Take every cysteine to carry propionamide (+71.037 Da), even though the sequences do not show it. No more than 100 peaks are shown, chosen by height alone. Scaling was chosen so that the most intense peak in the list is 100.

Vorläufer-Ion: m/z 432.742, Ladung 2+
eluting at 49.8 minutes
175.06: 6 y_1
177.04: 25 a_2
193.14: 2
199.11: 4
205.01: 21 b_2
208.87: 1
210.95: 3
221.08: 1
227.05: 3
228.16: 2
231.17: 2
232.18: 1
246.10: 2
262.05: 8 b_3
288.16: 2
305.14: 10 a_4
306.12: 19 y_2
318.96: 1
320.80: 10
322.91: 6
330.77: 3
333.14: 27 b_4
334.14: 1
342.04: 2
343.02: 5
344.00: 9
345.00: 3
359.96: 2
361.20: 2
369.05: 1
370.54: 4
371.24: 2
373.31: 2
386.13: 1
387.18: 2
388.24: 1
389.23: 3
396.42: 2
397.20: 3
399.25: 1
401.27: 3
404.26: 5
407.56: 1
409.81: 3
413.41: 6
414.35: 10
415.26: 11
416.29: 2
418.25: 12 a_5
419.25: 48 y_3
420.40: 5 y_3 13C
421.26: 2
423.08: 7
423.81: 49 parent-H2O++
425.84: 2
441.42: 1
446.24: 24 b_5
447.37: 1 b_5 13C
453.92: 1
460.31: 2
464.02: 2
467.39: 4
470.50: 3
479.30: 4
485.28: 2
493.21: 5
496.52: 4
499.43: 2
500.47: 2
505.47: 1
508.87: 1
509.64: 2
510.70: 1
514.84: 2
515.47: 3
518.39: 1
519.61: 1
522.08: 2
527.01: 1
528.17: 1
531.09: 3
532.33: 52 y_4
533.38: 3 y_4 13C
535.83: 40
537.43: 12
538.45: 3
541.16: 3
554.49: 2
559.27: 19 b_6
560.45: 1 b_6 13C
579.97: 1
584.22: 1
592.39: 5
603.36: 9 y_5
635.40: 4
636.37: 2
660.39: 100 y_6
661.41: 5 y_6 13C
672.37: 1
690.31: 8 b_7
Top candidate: GFGALLMR
How sure: near certain
Modifications: none
Molecular formula: C39H65N11O9S
Calculated mass: 863.4687 Da
Bond coverage: 6 of 7
Precursor neutral mass: 863.469 Da

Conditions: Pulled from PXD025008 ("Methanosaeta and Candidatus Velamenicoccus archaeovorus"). Conditions of this sample: run type: fraction series; organism: Methanosaeta and Candidatus Velamenicoccus archaeovorus (enrichment culture); material: cells; medium: methanogenic medium with limonene as carbon source; fraction: gel slice 10. The sample was digested using trypsin. MS2 spectra: CID, acquired on LTQ Orbitrap Velos. Fragment m/z values are accurate only to about 0.5.